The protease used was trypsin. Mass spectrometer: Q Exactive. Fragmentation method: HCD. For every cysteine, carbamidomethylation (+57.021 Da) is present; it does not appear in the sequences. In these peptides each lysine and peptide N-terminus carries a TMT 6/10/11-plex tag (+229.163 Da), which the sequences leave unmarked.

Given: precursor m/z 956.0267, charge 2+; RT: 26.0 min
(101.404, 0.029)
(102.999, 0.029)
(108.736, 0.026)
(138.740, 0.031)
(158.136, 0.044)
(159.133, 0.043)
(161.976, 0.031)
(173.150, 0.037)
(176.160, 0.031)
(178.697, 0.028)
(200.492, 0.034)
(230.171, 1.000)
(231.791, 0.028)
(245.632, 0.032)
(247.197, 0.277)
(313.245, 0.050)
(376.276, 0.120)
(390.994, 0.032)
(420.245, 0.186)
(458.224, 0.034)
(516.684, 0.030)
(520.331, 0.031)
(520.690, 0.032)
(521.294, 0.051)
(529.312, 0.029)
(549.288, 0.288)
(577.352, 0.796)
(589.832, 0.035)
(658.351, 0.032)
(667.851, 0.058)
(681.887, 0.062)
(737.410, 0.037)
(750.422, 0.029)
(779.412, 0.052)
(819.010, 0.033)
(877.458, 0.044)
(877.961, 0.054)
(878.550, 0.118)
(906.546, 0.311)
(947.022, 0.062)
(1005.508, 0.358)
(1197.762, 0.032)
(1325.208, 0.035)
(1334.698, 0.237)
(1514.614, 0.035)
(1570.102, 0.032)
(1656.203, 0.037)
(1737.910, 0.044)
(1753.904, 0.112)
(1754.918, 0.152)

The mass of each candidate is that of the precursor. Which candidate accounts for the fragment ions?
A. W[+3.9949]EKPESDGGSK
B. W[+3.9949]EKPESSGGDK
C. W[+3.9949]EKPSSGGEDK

(A)
The b and y ions that match come to 11 for A, 7 for B and 6 for C.

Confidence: 0.90
Annotated peaks:
376.276: y1
520.331: y3
577.352: y4
779.412: y6
1005.508: y8
681.887: y9²⁺
420.245: b1
549.288: b2
906.546: b3
1334.698: b7
667.851: b7²⁺
737.410: y10-H2O²⁺
521.294: a2
878.550: a3
947.022: p-H2O²⁺
230.171: intact tag